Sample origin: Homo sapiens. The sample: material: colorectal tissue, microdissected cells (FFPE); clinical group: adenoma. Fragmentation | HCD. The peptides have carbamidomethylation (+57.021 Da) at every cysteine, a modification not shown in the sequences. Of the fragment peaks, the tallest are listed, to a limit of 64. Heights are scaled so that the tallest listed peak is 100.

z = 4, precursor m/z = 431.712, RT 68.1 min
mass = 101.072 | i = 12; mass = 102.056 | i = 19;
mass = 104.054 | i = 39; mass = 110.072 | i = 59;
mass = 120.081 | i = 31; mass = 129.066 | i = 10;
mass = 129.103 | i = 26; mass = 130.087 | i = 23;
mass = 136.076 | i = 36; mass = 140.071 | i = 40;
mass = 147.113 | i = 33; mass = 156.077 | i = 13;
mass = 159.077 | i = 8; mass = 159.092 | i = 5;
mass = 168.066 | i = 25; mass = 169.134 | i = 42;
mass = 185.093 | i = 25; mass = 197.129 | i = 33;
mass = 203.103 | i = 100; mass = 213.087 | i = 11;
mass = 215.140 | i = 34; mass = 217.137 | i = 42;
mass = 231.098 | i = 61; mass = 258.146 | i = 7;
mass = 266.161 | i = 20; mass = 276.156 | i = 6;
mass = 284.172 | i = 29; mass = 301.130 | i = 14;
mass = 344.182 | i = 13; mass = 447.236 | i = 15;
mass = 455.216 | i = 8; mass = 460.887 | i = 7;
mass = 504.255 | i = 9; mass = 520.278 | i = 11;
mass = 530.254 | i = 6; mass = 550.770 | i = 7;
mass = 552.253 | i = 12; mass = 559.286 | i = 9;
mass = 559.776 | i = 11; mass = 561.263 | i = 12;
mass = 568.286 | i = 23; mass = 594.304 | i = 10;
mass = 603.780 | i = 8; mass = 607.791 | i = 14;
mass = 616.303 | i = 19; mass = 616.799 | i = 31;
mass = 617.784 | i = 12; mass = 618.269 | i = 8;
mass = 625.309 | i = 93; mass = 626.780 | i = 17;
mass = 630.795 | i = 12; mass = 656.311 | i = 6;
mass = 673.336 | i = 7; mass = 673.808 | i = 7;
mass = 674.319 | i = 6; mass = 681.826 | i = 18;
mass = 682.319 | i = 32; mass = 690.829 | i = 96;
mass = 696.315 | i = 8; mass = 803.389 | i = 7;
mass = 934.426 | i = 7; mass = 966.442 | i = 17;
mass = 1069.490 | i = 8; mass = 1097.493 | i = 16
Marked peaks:
y1: 147.113
y2: 284.172
y3: 447.236
y4: 594.304
y7++: 504.255
y8++: 568.286
y9++: 625.309
y10++: 690.829
y10+++: 460.887
b2: 231.098
b3: 344.182
y1-H2O: 129.103
y1-NH3: 130.087
y2-H2O: 266.161
y8-H2O++: 559.286
y8-NH3++: 559.776
y9-H2O++: 616.303
y9-NH3++: 616.799
y10-H2O++: 681.826
y10-NH3++: 682.319
b2-H2O: 213.087
b10-NH3++: 630.795
a2: 203.103
internal YH: 301.130
internal MNQR: 530.254
immonium Q: 101.072
immonium E: 102.056
immonium M: 104.054
immonium H: 110.072
immonium F: 120.081
immonium Y: 136.076
Interpretation: TEIMNQREQFYHK
ID confidence: confident
Chemical formula: C75H114N22O23S
Theoretical neutral mass: 1722.8148 Da
Matched intensity: 65%
Backbone bonds with an ion: 9 of 12
Protein: Hydroxymethylglutaryl-CoA synthase, mitochondrial (HMGCS2, P54868)
Species: Homo sapiens
Precursor neutral mass: 1722.819 Da
Residues whose order the peaks leave open: T1-E2, R7-Q9